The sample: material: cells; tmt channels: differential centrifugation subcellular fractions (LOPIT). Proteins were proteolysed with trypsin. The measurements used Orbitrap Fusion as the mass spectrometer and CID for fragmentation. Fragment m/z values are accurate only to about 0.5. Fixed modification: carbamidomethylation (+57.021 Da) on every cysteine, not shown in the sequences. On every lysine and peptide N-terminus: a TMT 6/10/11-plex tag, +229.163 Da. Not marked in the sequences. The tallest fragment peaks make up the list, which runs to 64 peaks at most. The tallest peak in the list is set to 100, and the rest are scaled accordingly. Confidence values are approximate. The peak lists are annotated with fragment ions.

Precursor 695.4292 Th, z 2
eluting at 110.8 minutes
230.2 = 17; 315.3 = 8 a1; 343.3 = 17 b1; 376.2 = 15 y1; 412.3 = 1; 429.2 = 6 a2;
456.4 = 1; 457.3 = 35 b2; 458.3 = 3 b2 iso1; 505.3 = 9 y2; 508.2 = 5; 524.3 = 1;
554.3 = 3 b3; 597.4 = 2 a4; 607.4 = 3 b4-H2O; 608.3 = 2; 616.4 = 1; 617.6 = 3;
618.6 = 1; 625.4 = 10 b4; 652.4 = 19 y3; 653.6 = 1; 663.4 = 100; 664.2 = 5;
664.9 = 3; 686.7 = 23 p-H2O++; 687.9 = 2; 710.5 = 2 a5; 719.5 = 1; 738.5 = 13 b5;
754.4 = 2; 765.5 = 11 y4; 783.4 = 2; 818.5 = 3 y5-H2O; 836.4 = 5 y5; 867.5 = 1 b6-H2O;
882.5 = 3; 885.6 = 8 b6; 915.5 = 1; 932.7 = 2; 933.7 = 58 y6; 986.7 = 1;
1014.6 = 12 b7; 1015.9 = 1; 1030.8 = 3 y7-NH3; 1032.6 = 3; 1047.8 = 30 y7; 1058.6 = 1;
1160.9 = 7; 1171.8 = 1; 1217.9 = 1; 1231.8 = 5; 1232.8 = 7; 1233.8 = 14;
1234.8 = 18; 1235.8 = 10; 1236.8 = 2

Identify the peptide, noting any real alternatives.
LNPALFEK (99%)

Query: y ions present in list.
y1, y2, y3, y4, y5, y6 and y7.

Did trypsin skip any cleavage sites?
No missed cleavages.

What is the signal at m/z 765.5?
m/z: 765.5 | Ion: y4 | Description: the last 4 residues (LFEK), charge 1+